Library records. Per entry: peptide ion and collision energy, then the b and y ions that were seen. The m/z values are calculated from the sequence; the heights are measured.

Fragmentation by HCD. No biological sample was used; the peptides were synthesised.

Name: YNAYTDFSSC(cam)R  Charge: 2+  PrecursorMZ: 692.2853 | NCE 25
175.119	2	y1
278.114	73	b2
335.150	3	y2
349.151	58	b3
422.182	9	y3
509.214	20	y4
512.214	6	b4
518.214	1	y8^2
553.732	3	y9^2
610.754	5	y10^2
613.262	3	b5
656.282	24	y5
728.289	2	b6
771.309	36	y6
872.357	100	y7
875.357	1	b7
1035.420	60	y8
1106.457	60	y9
1220.500	8	y10

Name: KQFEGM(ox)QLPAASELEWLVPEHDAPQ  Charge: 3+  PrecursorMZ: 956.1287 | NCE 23
147.076	28	y1
244.129	62	y2
397.177	5	y7^2
503.254	5	y9^2
567.252	5	y5
717.340	6	b13^2
717.357	6	y12^2
773.882	5	b14^2
793.348	100	y7
838.403	16	b15^2
892.416	34	y8
931.443	35	b16^2
978.471	14	b8
987.985	28	b17^2
1005.500	16	y9
1037.519	18	b18^2
1191.579	10	y10
1312.129	32	b23^2

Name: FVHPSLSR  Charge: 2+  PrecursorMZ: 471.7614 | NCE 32
175.119	5	y1
247.144	1	b2
262.151	1	y2
280.164	8	y5^2
348.693	32	y6^2
375.235	2	y3
384.203	21	b3
398.227	1	y7^2
462.267	7	y4
559.320	100	y5
696.379	17	y6
795.447	1	y7

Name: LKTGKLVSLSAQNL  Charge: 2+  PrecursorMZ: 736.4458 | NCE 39
132.102	40	y1
242.186	100	b2
246.145	72	y2
343.234	32	b3
374.203	23	y3
400.255	70	b4
445.241	9	y4
528.350	57	b5
565.332	5	y11^2
641.434	33	b6
740.503	49	b7
827.535	45	b8
940.619	33	b9
1098.688	23	b11
1226.747	10	b12

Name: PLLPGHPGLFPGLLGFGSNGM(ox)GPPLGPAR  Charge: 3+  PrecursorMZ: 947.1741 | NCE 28
175.119	15	y1
211.144	33	b2
324.228	18	b3
343.209	33	y3
354.214	22	y7^2
400.230	100	y4
484.753	5	y10^2
513.314	9	y5
515.298	5	b10^2
541.774	6	y11^2
585.290	3	y12^2
592.335	38	b12^2
610.367	17	y6
613.801	15	y13^2
615.361	25	b6
648.877	46	b13^2
687.335	15	y14^2
705.419	19	b14^2
707.420	43	y7
715.846	20	y15^2
733.930	32	b15^2
764.441	76	y8
769.436	4	b8
772.388	15	y16^2
807.464	12	b16^2
835.974	6	b17^2
882.520	11	b9
905.967	15	y19^2
911.477	17	y9
936.512	10	b19^2
965.023	10	b20^2
968.498	30	y10
979.501	5	y20^2
1029.588	48	b10
1038.540	5	b21^2
1067.051	5	b22^2
1082.541	20	y11
1169.573	16	y12
1183.662	10	b12
1226.595	43	y13
1258.647	7	y26^2
1296.746	24	b13
1373.663	11	y14
1409.830	22	b14
1430.685	31	y15
1466.852	13	b15
1543.769	6	y16

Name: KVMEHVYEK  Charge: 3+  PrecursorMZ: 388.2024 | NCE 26
147.113	44	y1
228.171	2	b2
269.647	4	y4^2
276.155	22	y2
313.160	20	b5^2
338.177	27	y5^2
359.211	1	b3
362.694	7	b6^2
402.698	9	y6^2
439.219	69	y3
444.226	6	b7^2
468.218	86	y7^2
488.254	10	b4
508.747	9	b8^2
517.752	100	y8^2
538.287	52	y4
625.313	33	b5
675.346	30	y5
724.381	11	b6
804.389	41	y6
887.444	2	b7
935.429	21	y7

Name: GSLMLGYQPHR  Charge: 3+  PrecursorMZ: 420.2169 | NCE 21
145.061	7	b2
175.119	6	y1
205.119	3	y3^2
258.145	13	b3
269.148	2	y4^2
312.178	2	y2
350.680	7	y5^2
379.191	49	y6^2
389.185	7	b4
409.231	59	y3
435.733	100	y7^2
501.253	67	y8^2
537.289	15	y4
557.795	19	y9^2
559.291	1	b6
700.353	6	y5
757.374	33	y6
870.458	9	y7

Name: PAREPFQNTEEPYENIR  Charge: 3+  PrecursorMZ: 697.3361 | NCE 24
169.097	2	b2
175.119	4	y1
288.203	2	y2
325.198	3	b3
347.680	2	y5^2
349.685	3	b6^2
396.206	49	y6^2
402.246	8	y3
413.714	20	b7^2
454.241	5	b4
460.727	3	y7^2
470.735	22	b8^2
521.259	27	b9^2
525.249	2	y8^2
531.289	7	y4
551.294	2	b5
575.772	3	y9^2
585.781	36	b10^2
632.794	4	y10^2
650.302	60	b11^2
694.352	8	y5
698.828	3	b12^2
791.405	100	y6
818.884	3	y13^2
826.421	16	b7
920.447	36	y7
940.464	9	b8
961.456	2	y15^2
996.974	3	y16^2
1041.511	4	b9
1049.490	21	y8
1150.537	9	y9
1170.554	5	b10
1264.580	8	y10
1299.596	13	b11

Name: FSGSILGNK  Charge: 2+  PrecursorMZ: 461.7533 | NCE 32
147.113	8	y1
235.108	31	b2
261.156	24	y2
292.129	2	b3
318.177	60	y3
379.161	3	b4
431.261	54	y4
492.245	1	b5
544.345	16	y5
631.377	13	y6
688.399	91	y7
775.431	100	y8

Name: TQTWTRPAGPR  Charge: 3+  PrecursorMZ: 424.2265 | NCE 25
175.119	1	y1
230.114	13	b2
249.145	1	y5^2
272.172	1	y2
327.196	2	y6^2
329.193	1	y3
331.161	1	b3
377.720	7	y7^2
387.698	1	b6^2
400.230	1	y4
470.759	19	y8^2
497.283	4	y5
521.283	100	y9^2
548.780	1	b10^2
585.312	8	y10^2
774.389	1	b6

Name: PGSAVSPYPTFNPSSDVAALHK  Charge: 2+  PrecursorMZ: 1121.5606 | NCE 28
155.081	3	b2
242.114	4	b3
284.172	35	y2
313.151	10	b4
397.256	13	y3
412.219	13	b5
468.293	13	y4
499.251	16	b6
539.330	14	y5
596.304	8	b7
638.398	22	y6
742.381	5	y14^2
753.425	4	y7
759.367	5	b8
1024.542	100	y10
1048.508	15	b21^2
1218.579	27	b12
1483.754	8	y14
1604.723	5	b16